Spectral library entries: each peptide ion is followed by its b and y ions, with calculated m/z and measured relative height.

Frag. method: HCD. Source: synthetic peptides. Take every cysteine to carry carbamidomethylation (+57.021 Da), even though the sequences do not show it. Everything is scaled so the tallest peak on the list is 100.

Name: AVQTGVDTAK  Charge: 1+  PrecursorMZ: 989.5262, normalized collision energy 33
147.113	13	y1
171.113	18	b2
218.150	14	y2
299.171	47	b3
319.198	53	y3
400.219	19	b4
434.225	100	y4
457.241	36	b5
533.293	30	y5
556.309	22	b6
590.314	74	y6
671.336	18	b7
691.362	96	y7
772.384	13	b8
819.421	34	y8
843.421	7	b9
918.489	10	y9

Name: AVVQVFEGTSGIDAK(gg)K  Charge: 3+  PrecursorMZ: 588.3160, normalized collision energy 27
147.113	12	y1
171.113	71	b2
270.181	19	b3
344.703	8	y5++
373.214	7	y6++
389.251	16	y2
398.240	16	b4
416.730	16	y7++
460.288	25	y3
467.254	3	y8++
495.764	6	y9++
497.308	17	b5
560.286	9	y10++
575.315	100	y4
633.820	22	y11++
644.377	5	b6
683.354	24	y12++
688.399	21	y5
745.420	51	y6
747.383	50	y13++
773.419	6	b7
796.918	42	y14++
832.452	55	y7
931.488	6	b9
933.500	12	y8
990.521	36	y9
1119.564	17	y10
1266.632	20	y11
1365.701	8	y12

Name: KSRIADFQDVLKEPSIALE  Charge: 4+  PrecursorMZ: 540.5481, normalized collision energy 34
148.060	100	y1
261.145	41	y2
336.195	6	b6++
473.759	14	b8++
531.272	45	b9++
543.298	7	b14+++
572.309	31	b15+++
580.807	30	b10++
610.004	6	b16+++
637.349	20	b11++
671.383	16	b6
701.396	10	b12++
765.917	23	b13++
818.452	5	b7
857.960	33	b15++
914.502	19	b16++
950.020	18	b17++
1061.537	11	b9
1160.606	7	b10
1273.690	11	b11

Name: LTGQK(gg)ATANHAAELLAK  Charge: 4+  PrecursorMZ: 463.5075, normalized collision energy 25
147.113	15	y1
215.139	27	b2
218.150	12	y2
321.682	5	b5++
400.219	4	b4
403.891	4	y12+++
426.751	12	y8++
483.772	8	y9++
484.604	12	y13+++
519.291	22	y10++
527.290	15	y14+++
546.297	52	y15+++
569.814	80	y11++
579.980	100	y16+++
605.333	61	y12++
644.398	16	y6
704.352	5	b13++
715.435	16	y7
726.402	25	y13++
760.894	10	b14++

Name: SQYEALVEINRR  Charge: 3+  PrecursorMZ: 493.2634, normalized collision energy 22
216.098	26	b2
379.161	2	b3
450.275	2	y7++
485.793	8	y8++
550.315	15	y9++
631.846	100	y10++

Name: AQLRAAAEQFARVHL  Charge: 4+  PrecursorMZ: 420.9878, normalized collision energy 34
132.102	48	y1
200.103	41	b2
235.148	5	b4++
269.161	55	y2
270.666	4	b5++
298.187	5	y5++
306.185	6	b6++
368.229	9	y3
371.722	13	y6++
435.751	9	y7++
456.921	6	y12+++
469.288	8	b4
494.616	29	y13+++
500.272	6	y8++
524.330	22	y4
535.791	6	y9++
537.302	11	y14+++
540.325	16	b5
571.309	3	y10++
595.367	95	y5
611.362	38	b6
657.357	31	b12++
682.399	6	b7
684.878	8	y12++
741.420	20	y13++
742.436	100	y6
811.442	3	b8
870.494	30	y7
999.537	6	y8
1070.574	4	y9
1086.569	3	b10

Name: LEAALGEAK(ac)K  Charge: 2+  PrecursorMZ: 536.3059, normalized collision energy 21
147.113	7	y1
243.134	73	b2
314.171	26	b3
317.218	3	y2
344.205	2	y6++
385.208	33	b4
388.255	6	y3
415.243	9	y8++
479.764	4	y9++
498.292	29	b5
517.298	9	y4
555.314	5	b6
574.320	86	y5
684.356	1	b7
687.404	45	y6
758.441	28	y7
829.478	100	y8
925.499	8	b9
958.520	10	y9

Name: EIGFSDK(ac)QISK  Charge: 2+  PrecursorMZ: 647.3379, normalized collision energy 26
147.113	7	y1
234.145	26	y2
243.134	16	b2
300.155	8	b3
347.229	9	y3
424.230	8	y7++
447.224	3	b4
475.287	8	y4
497.764	10	y8++
526.275	10	y9++
582.817	4	y10++
645.393	13	y5
649.283	1	b6
760.420	26	y6
819.388	1	b7
847.452	100	y7
947.447	1	b8
994.520	13	y8
1051.542	84	y9
1060.531	1	b9

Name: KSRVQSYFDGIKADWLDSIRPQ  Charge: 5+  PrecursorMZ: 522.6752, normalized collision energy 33
147.076	6	y1
244.129	35	y2
257.161	2	y4++
300.185	3	b5++
300.677	9	y5++
343.701	6	b6++
358.190	2	y6++
400.230	70	y3
425.233	28	b7++
494.268	4	b13+++
498.767	20	b8++
500.272	1	y13+++
513.314	42	y4
532.611	34	b14+++
538.614	9	y14+++
556.280	28	b9++
565.285	2	y9++
584.791	16	b10++
594.637	42	b15+++
599.362	4	b5
600.346	81	y5
632.332	5	b16+++
641.333	21	b11++
670.674	4	b17+++
671.002	4	y17+++
686.394	2	b6
705.380	7	b12++
715.373	100	y6
740.899	7	b13++
789.413	7	b20+++
798.412	22	b14++
828.457	1	y7
849.458	5	b7
891.452	8	b15++
996.526	2	b8
1111.553	3	b9
1168.575	2	b10

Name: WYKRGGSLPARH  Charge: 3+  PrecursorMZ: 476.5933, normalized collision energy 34
156.077	36	y1
240.638	41	y4++
312.178	2	y2
350.150	2	b2
383.215	16	y3
418.214	2	b7++
474.756	2	b8++
475.768	8	y9++
480.268	100	y4
523.283	1	b9++
539.815	51	y10++
593.352	3	y5
621.347	90	y11++
634.346	1	b4
636.852	1	b11++
680.384	1	y6
737.405	1	y7
748.389	1	b6
794.427	5	y8
835.421	2	b7
948.505	3	b8

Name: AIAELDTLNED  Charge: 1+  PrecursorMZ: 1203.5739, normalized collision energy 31
185.128	39	b2
256.166	42	b3
377.130	26	y3
385.208	100	b4
498.292	32	b5
613.319	24	b6
714.367	50	b7
827.451	12	b8
941.494	7	b9
1070.536	9	b10

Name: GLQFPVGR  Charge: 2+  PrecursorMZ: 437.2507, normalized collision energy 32
171.113	18	b2
175.119	10	y1
214.634	17	y4++
232.140	8	y2
299.171	16	b3
331.209	5	y3
428.262	100	y4
446.240	1	b4
575.330	72	y5
703.389	29	y6

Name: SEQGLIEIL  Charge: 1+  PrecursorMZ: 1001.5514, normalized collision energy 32
132.102	9	y1
217.082	41	b2
245.186	14	y2
345.140	42	b3
402.162	100	b4
515.246	97	b5
628.330	28	b6
757.373	30	b7

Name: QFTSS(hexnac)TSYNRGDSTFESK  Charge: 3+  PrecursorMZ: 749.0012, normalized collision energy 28
147.113	17	y1
234.145	100	y2
276.134	37	b2
363.187	18	y3
377.182	15	b3
510.256	17	y4
513.746	2	y9++
570.768	3	y10++
611.304	8	y5
652.299	13	y11++
695.815	22	y12++
698.336	46	y6
746.339	37	y13++
870.384	7	y8
891.395	3	y14++
934.911	9	y15++
985.435	42	y16++
1058.969	7	y17++
1140.528	7	y10
1390.623	6	y12
1491.671	4	y13